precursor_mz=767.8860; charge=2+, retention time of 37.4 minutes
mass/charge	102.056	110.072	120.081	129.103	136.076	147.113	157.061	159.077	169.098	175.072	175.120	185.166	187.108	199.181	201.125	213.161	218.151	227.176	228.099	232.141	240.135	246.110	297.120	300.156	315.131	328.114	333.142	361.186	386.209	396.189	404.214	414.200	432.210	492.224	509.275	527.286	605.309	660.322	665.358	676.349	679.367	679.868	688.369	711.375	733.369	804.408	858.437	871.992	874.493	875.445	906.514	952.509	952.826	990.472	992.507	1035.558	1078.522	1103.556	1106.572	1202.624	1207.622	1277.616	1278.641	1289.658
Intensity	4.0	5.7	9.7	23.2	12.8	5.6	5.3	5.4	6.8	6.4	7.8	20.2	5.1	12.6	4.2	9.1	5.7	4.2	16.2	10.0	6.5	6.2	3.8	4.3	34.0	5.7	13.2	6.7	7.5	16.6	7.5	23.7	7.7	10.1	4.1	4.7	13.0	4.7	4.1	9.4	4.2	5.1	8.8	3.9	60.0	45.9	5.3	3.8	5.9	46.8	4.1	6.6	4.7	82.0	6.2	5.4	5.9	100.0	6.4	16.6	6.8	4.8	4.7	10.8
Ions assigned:
175.120  y1+
232.141  y2+
361.186  y3+
492.224  y4+
605.309  y5+
676.349  y6+
733.369  y7+
804.408  y8+
875.445  y9+
990.472  y10+
1103.556  y11+
1202.624  y12+
1289.658  y13+
175.072  b2+
246.110  b3+
333.142  b4+
432.210  b5+
660.322  b7+
157.061  b2-H2O+
228.099  b3-H2O+
315.131  b4-H2O+
414.200  b5-H2O+
527.286  b6-H2O+
404.214  a5+
159.077  internal SA
169.098  internal SV-H2O
185.166  internal VL-CO
187.108  internal SV
213.161  internal VL
300.156  internal LDA
102.056  imm(E)
First choice: SSASVLDAAGALMEGR [confident, 99%]
Modified residues: none
Formula: C62H107N19O24S
Calculated mass: 1533.7457 Da
Explained intensity: 73%
Protein match: DNA 3'-5' helicase (DVU_0453, Q72EW5)
Residues: 737-752

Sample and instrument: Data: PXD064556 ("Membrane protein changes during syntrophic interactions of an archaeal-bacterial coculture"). Organisms in this study: Nitratidesulfovibrio vulgaris str. Hildenborough and Methanococcus maripaludis S2. Experimental condition: material: whole cells; medium: CCMA medium, anaerobic, 37 °C; time: stationary phase. The protein sample was treated with trypsin for digestion. MS/MS on Orbitrap Exploris 480, fragmentation by HCD.